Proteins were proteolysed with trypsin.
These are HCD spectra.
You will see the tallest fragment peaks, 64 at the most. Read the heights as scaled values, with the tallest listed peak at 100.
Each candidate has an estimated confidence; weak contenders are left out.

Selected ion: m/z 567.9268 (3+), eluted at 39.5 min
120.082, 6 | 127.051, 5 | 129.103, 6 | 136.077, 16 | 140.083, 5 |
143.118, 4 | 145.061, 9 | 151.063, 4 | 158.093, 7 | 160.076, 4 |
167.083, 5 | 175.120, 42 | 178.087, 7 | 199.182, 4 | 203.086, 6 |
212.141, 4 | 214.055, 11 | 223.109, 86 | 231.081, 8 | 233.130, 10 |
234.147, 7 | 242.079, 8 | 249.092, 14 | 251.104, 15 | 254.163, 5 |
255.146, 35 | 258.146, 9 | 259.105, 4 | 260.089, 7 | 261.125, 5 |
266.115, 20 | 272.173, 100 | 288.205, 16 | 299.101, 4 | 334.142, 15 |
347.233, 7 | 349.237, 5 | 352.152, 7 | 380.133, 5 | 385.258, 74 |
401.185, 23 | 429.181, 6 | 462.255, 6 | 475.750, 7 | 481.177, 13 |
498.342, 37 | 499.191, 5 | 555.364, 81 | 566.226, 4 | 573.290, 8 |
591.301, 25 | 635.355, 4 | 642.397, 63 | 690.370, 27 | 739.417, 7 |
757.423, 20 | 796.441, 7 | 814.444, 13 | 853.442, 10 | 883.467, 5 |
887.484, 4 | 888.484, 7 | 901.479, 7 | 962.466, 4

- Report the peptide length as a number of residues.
  16 residues long.

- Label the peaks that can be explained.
  175.120 y1 | 272.173 y2 | 385.258 y3 | 498.342 y4 | 555.364 y5 | 642.397 y6 | 757.423 y7 | 814.444 y8 | 901.479 y9 | 251.104 b2 | 352.152 b3 | 499.191 b4 | 158.093 y1-NH3 | 254.163 y2-H2O | 255.146 y2-NH3 | 739.417 y7-H2O | 796.441 y8-H2O | 883.467 y9-H2O | 334.142 b3-H2O | 481.177 b4-H2O | 223.109 a2 | 127.051 int. SG-H2O | 145.061 int. SG | 231.081 int. TM(+15.99)-H2O | 242.079 int. SGD-H2O | 249.092 int. TM(+15.99) | 258.146 int. SGL | 259.105 int. GNS | 260.089 int. SGD | 380.133 int. TM(+15.99)M | 136.077 immonium Y

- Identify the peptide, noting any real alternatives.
  SYTM(+15.99)MGNSGDSGLIPR
How sure: almost certain
Next best: n/a
Another precursor seems to contribute: EGPYVEDLSK (2+), giving 234.147 y2 | 347.233 y3 | 462.255 y4 | 591.301 y5 | 690.370 y6